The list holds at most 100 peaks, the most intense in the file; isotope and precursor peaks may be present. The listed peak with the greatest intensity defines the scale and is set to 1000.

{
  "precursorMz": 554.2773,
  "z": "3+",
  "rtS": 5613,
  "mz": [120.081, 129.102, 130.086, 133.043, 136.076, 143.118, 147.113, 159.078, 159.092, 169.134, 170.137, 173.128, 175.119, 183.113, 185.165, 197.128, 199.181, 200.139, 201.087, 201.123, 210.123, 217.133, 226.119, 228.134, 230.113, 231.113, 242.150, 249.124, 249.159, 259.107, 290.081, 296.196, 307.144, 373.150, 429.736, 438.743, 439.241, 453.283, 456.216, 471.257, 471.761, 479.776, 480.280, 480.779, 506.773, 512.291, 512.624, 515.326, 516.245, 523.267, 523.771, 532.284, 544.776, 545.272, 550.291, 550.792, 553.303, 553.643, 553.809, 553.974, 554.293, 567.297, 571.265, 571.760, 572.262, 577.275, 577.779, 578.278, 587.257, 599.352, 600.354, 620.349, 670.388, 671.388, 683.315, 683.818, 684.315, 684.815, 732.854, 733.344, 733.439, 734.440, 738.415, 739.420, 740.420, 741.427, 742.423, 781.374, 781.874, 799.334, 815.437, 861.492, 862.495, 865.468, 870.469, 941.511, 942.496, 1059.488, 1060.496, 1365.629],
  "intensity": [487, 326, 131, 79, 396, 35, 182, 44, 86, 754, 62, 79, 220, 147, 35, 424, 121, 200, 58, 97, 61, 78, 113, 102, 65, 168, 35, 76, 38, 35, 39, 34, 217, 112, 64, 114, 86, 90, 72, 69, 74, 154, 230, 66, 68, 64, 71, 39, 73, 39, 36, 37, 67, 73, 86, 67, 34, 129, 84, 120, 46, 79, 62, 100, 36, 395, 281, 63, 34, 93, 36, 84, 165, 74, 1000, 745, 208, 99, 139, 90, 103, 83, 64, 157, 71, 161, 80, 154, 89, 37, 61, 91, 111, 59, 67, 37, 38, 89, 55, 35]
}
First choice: VPVPDERWDFLC[Carbamidomethyl]K
Confidence in the match: 0.99
Mods: carbamidomethylation on C12
Error: +1.3 ppm
Explained intensity: 48%
Bond coverage: 7 of 12
Organism: Nematostella vectensis
Precursor neutral mass: 1659.810 Da
Peptide ends: one end was not made by the enzyme
Peak assignments:
| m/z | ion |
|---|---|
| 147.113 | y1 |
| 307.144 | y2 |
| 567.297 | y4 |
| 577.275 | y8(2+) |
| 1365.629 | y10 |
| 683.315 | y10(2+) |
| 732.854 | y11(2+) |
| 781.374 | y12(2+) |
| 197.128 | b2 |
| 296.196 | b3 |
| 129.102 | y1-H2O |
| 130.086 | y1-NH3 |
| 169.134 | a2 |
| 587.257 | int DERW |
| 799.334 | int PDERWD |
| 120.081 | immonium F |
| 133.043 | immonium C(cam) |
| 159.092 | immonium W |
| 170.137 | a2 13C |
| 577.779 | y8(2+) 13C |
| 578.278 | y8(2+) 13C2 |
| 683.818 | y10(2+) 13C |
| 684.315 | y10(2+) 13C2 |
| 684.815 | y10(2+) 13C3 |
| 781.874 | y12(2+) 13C |

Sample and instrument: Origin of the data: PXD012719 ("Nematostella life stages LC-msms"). The sample analysed here came from Nematostella vectensis. The proteins underwent trypsin digestion. Recorded with HCD fragmentation (instrument: Q Exactive).